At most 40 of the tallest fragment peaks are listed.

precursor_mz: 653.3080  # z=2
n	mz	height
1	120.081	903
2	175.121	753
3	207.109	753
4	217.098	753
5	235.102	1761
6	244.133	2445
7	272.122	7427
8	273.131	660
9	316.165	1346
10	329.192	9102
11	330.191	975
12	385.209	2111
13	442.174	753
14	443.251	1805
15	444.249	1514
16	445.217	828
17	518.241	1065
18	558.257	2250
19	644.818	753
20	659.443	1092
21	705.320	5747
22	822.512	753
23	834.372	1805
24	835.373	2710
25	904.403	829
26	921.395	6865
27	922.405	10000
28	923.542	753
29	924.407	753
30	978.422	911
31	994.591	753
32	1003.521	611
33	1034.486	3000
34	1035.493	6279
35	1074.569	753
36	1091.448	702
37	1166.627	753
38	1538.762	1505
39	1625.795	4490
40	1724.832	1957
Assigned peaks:
- 120.081: immonium F
- 175.121: y1
- 244.133: a3
- 272.122: b3
- 329.192: y3
- 385.209: b4
- 558.257: y5
- 705.320: y6
- 834.372: y7
- 921.395: y8
- 1034.486: y9
Peptide call: DGVLSEFNDPGR [99%]
Modifications: none
Chemical formula: C55H84N16O21
Precursor mass error: +1.3 ppm
Bonds covered: 7 of 11
Protein match: Saxitoxin and tetrodotoxin-binding protein 1 (A0A8C4IPC3)
Taxon: Dicentrarchus labrax
Precursor neutral mass: 1304.601 Da

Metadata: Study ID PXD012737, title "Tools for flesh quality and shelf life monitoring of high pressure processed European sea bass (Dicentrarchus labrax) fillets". This sample is of Dicentrarchus labrax origin. Recorded for this sample: run type: pooled QC. The protein sample was treated with trypsin for digestion. Instrument for these spectra: TripleTOF 5600.